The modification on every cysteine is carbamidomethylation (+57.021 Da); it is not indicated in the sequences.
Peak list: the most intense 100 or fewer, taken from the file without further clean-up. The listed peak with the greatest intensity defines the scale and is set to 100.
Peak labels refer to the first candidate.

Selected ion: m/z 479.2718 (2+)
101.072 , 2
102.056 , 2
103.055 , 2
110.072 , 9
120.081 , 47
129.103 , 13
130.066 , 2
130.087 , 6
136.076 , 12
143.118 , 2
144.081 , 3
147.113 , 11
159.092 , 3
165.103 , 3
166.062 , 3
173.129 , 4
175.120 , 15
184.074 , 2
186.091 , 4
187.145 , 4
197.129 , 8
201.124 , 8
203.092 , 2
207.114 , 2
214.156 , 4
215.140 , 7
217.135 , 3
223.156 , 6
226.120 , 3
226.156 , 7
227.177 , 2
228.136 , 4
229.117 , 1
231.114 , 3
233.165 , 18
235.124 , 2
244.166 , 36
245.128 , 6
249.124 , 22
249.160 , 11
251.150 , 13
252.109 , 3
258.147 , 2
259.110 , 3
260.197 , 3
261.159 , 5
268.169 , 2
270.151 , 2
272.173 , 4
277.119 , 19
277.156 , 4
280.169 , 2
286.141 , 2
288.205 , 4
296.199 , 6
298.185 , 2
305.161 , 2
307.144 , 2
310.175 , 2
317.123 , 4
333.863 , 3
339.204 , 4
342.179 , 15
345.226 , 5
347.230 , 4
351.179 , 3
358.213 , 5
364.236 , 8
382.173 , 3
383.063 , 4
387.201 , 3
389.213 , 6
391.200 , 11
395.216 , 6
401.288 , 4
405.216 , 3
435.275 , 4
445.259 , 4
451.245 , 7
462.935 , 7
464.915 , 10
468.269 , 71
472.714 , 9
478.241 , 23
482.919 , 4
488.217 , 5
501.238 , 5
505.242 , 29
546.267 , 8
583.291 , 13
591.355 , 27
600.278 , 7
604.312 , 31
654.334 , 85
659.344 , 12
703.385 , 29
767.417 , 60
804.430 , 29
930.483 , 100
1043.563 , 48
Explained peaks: y1 147.113 | y2 244.166 | y3 391.200 | b2 226.156 | y1-H2O 129.103 | y1-NH3 130.087 | imm. Q 101.072
Suggested sequence: KPQRGM[Oxidation]PK 55%

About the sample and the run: The study's record names Homo sapiens and Toxoplasma gondii RH. Sample details: strain: RH AP2XII-1 mAID / AP2XI-2 mAID; material: infected human foreskin fibroblast cells; genotype: AP2XII-1 and AP2XI-2 conditional double knockdown (auxin-inducible degron); treatment: indole-3-acetic acid (AP2 depletion); time: 48 h; medium: DMEM with 10% fetal bovine serum. The digesting enzyme was trypsin. The spectra were recorded on Q Exactive HF.